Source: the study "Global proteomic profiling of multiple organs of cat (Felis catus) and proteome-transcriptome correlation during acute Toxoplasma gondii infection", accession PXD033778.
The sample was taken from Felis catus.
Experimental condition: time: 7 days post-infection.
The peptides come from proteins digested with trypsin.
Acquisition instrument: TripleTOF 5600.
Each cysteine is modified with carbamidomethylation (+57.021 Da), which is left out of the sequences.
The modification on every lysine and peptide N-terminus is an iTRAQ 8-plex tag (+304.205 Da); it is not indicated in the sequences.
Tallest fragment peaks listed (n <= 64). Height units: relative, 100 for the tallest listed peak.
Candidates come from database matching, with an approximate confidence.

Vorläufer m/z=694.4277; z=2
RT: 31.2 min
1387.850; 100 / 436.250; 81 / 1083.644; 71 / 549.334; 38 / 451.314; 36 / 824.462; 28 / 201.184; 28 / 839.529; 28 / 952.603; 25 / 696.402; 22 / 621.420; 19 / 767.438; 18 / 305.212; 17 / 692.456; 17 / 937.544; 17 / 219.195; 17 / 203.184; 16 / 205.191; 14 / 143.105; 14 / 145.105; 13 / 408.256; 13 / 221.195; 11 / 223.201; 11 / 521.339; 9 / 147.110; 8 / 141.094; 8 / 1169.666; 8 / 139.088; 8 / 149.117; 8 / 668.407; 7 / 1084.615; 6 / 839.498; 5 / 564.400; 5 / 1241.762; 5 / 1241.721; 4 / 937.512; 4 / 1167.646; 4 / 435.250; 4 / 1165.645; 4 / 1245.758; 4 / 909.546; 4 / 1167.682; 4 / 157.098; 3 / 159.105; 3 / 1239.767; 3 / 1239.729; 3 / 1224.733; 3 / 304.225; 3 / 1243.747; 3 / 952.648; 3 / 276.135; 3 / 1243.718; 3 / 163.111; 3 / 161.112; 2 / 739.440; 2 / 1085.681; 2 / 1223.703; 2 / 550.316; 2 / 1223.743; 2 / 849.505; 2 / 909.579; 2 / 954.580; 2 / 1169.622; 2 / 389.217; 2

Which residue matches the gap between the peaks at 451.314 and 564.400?
The spacing comes out at 113.086. That corresponds to leucine or isoleucine (L/I), residue mass 113.084.

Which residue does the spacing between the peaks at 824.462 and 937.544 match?
The difference is 113.082, which corresponds to leucine or isoleucine (L/I), residue mass 113.084.

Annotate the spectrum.
y1 +K	451.31
y2 +I	564.40
y3 +G	621.42
y4 +A	692.46
y5 +F	839.53
y6 +I	952.60
b1 +M	436.25
b2 +I	549.33
b3 +F	696.40
b4 +A	767.44
b5 +G	824.46
b6 +I	937.54
a1	408.26
a2	521.34
a3	668.41
a4	739.44
a6	909.55
prec	1387.85
int. FAG	276.14
int. IFAG	389.22
cleaved tag	305.21

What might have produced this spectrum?
1. MIFAGIK (0.99)

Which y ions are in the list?
y1, y2, y3, y4, y5 and y6.